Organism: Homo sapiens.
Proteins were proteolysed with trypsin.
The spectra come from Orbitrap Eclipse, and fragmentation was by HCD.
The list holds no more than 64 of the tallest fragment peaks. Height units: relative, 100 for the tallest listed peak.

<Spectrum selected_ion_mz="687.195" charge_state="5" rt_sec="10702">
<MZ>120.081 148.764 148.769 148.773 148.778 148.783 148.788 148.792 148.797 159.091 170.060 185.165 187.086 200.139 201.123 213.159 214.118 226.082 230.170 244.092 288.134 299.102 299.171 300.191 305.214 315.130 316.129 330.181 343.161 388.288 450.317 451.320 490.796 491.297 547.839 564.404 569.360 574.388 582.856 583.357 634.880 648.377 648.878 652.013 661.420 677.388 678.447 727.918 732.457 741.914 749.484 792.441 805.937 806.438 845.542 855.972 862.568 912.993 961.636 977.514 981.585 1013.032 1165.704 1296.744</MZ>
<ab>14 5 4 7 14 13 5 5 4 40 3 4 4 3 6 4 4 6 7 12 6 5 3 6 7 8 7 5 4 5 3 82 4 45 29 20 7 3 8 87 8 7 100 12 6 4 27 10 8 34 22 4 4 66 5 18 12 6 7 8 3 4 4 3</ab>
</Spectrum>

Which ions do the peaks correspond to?
imm F: 120.081
imm W: 159.091
internal LV-CO: 185.165
internal SL: 201.123
internal LV: 213.159
internal VN: 214.118
internal NE-H2O: 226.082
internal NE: 244.092
internal WE-CO: 288.134
internal LAN: 299.171
internal SLV: 300.191
cleaved tag: 305.214
internal NEA: 315.130
internal WE: 316.129
internal EVN: 343.161
y1: 451.320
b3++: 491.297
b4++: 547.839
y2: 564.404
b5++: 583.357
b6++: 648.878
y3-NH3: 661.420
y3: 678.447
y4-NH3: 732.457
b7++: 741.914
y4: 749.484
b8++: 806.438
y5-NH3: 845.542
b9++: 855.972
y5: 862.568
b10++: 912.993
y6: 961.636
b11++: 977.514
b3: 981.585
b12++: 1013.032
b5: 1165.704
b6: 1296.744

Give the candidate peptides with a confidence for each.
[TMTpro]-K[TMTpro]EDIAMWEVNEAFSLVVLANIK[TMTpro] (secure, 99%)

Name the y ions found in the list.
y1, y2, y3, y4, y5 and y6.

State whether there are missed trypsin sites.
Yes, 1: after K1.

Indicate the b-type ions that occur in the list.
b3, b4, b5, b6, b7, b8, b9, b10, b11 and b12.

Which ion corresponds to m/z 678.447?
The ion y3 accounts for m/z 678.447: the last 3 residues (NIK), charge 1+.